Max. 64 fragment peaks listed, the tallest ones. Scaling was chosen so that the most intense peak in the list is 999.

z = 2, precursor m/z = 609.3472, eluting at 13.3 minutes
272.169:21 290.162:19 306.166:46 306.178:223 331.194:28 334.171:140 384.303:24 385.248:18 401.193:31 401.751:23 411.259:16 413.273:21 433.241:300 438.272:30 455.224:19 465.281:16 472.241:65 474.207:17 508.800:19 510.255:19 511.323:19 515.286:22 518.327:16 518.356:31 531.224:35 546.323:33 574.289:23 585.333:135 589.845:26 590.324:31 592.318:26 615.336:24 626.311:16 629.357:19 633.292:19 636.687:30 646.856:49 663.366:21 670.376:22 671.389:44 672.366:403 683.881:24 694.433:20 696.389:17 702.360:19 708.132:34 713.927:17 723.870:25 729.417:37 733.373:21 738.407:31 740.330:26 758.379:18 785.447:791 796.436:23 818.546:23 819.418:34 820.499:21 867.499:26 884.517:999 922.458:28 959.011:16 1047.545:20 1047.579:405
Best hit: (cam)-IYVISLAEPR
Estimated confidence: medium
Runners-up: -
Precursor neutral mass: 1216.680 Da
Labelled peaks:
- 272.169: y2
- 472.241: y4
- 585.333: y5
- 672.366: y6
- 785.447: y7
- 884.517: y8
- 1047.579: y9
- 334.171: b2
- 433.241: b3
- 546.323: b4
- 455.224: y4-NH3
- 867.499: y8-NH3
- 515.286: y9-H2O++
- 615.336: b5-H2O
- 306.178: a2
- 518.327: a4
- 413.273: int(VISL)

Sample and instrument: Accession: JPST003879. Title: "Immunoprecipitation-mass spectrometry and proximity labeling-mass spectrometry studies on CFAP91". The sample is from Mus musculus. The study asks which proteins interact with or lie close to the radial spoke 3 protein CFAP91 in mouse testis and sperm. Testis lysates from wild-type mice and from Cfap91 knockout mice rescued with a CFAP91-BioID2-3xFLAG transgene were immunoprecipitated with anti-FLAG. Sperm from the same genotypes were biotin-labelled and streptavidin pull-downs were analysed by LC-MS/MS. Sample conditions: method: nanoLC-MS/MS, timsTOF Pro. Protein cleavage by trypsin.